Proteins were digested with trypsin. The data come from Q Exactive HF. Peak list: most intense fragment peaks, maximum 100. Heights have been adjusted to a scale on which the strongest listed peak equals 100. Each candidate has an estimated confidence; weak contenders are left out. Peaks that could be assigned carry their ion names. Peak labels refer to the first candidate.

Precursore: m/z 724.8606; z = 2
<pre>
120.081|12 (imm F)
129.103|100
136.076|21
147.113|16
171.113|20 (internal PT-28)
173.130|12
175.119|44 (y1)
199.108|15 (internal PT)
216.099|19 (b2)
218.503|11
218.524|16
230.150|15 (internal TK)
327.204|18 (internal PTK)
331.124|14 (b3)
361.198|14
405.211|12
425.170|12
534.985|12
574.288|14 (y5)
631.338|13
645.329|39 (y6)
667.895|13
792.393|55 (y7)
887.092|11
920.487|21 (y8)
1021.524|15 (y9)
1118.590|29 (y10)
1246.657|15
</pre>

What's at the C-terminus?
R (arginine).

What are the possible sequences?
TNDPTKFAGNVER (0.99)

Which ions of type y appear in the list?
y1, y5, y6, y7, y8, y9 and y10.

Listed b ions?
b2 and b3.